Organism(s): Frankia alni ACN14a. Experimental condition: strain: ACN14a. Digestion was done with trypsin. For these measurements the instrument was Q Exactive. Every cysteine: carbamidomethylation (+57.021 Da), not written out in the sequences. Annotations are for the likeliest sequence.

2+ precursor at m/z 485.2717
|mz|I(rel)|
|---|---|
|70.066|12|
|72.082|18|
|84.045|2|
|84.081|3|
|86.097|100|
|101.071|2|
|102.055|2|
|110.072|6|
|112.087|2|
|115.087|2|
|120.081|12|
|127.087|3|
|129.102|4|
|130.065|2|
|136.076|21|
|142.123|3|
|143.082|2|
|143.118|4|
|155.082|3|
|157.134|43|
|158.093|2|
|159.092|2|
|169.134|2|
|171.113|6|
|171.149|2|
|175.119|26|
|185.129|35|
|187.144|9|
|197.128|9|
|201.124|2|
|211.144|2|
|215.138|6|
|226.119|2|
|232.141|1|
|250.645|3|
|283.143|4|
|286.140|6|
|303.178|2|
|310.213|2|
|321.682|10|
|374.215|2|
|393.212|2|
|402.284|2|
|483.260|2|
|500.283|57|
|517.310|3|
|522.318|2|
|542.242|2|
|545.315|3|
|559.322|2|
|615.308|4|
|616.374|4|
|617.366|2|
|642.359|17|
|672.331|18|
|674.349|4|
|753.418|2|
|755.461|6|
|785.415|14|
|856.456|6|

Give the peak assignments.
175.119 = y1 +R; 500.283 = y4 +PLD; 250.645 = y4^2+; 615.308 = y5 +D; 672.331 = y6 +G; 785.415 = y7 +L; 393.212 = y7^2+; 856.456 = y8 +A; 185.129 = b2 +LA; 158.093 = y1-NH3; 483.260 = y4-NH3; 157.134 = a2; 143.118 = internal LG-CO; 171.113 = internal LG; 211.144 = internal PL; 286.140 = internal LGD; 70.066 = P immonium; 86.097 = L/I immonium; 112.087 = R-NH3 immonium

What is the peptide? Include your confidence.
LALGDPLDR, probability 99%

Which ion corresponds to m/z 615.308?
The peak at m/z 615.308 comes from y5, that is, the last 5 residues (DPLDR), charge 1+.

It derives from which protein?
Beta-lactamase (FRAAL6499, Q0RBR2), residues 107 to 115.